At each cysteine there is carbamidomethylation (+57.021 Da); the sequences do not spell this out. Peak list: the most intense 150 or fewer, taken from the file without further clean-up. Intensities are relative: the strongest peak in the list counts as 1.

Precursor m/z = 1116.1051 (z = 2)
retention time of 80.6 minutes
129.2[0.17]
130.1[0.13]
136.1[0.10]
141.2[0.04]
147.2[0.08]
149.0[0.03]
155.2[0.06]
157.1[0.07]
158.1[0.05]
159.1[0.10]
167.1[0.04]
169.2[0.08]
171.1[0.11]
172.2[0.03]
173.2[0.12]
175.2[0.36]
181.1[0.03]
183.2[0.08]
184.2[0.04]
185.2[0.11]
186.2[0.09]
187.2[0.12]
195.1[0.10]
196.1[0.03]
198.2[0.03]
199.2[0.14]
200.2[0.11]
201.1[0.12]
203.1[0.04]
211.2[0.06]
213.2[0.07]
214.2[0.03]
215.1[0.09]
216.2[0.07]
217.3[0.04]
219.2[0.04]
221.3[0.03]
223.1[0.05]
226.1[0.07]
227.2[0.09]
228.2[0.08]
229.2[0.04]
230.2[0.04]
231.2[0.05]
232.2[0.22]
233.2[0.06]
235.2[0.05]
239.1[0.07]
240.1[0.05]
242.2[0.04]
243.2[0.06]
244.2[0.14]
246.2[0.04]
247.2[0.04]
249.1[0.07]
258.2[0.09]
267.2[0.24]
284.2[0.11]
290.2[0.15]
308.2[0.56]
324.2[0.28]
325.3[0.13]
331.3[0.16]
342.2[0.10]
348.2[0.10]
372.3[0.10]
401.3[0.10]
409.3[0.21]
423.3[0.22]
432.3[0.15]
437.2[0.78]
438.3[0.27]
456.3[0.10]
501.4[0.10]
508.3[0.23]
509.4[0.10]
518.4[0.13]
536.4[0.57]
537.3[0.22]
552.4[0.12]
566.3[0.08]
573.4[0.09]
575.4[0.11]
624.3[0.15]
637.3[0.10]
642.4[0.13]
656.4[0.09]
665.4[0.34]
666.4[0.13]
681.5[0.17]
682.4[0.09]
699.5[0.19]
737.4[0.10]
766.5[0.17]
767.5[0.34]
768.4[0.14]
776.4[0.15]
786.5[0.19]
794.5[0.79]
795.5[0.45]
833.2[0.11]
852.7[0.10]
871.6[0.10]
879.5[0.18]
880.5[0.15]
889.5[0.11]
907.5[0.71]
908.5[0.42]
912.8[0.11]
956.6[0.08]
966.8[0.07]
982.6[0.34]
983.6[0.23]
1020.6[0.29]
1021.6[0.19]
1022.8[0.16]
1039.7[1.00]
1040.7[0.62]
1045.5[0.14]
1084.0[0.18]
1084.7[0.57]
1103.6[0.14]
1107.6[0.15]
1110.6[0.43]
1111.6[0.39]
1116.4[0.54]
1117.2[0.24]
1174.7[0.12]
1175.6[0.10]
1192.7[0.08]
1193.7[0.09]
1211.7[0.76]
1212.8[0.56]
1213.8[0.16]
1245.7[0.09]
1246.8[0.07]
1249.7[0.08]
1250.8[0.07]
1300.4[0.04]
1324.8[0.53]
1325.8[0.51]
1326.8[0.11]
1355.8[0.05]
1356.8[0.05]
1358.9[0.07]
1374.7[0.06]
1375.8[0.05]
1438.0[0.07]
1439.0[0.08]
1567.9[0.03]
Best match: IGHEVEEIITAGPVSGPLTVGR
Est. probability: 0.99
Not ruled out: nothing close
PTMs: none
Elemental formula: C98H163N27O32
Matched intensity: 57%
Backbone bonds with an ion: 18 of 21
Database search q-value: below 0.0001
Order taken from the database: I1-G2, P13-V14, P17-L18
Peaks accounted for:
y11	1039.7
b7	794.5
b4	437.2
y13	1211.7
b8	907.5
y11 M+1	1040.7
b5	536.4
b3	308.2
y13 M+1	1212.8
y14	1324.8
y14 M+1	1325.8
b7 M+1	795.5
y12	1110.6
b8 M+1	908.5
y1	175.2
y10	982.6
b6	665.4
b9	1020.6
b4 M+1	438.3
y10 M+1	983.6
a5	508.3
b5 M+1	537.3
y2	232.2
a4	409.3
y7	699.5
y8	786.5
a8	879.5
a7	766.5
y3	331.3
y4	432.3
b7-H2O	776.4
b3-H2O	290.2
b10-H2O	1103.6
b6 M+1	666.4
y6	642.4
b5-H2O	518.4
b11-H2O	1174.7
b8-H2O	889.5
b2	171.1
a6	637.3
b11-H2O M+1	1175.6
y2-NH3	215.1
y13-H2O	1193.7
b12	1249.7
b11	1192.7
y1-H2O	157.1
y15	1438.0
b12 M+1	1250.8

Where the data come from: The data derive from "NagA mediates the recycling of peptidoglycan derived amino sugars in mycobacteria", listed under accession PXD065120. Species: Mycolicibacterium smegmatis. Conditions of this sample: material: whole cells; medium: Middlebrook 7H9; time: mid-exponential phase (OD600 0.8); genotype: wild type. enzyme=trypsin. Acquisition instrument: Orbitrap Fusion. Fragments were measured at unit resolution, so match them within 0.5 m/z.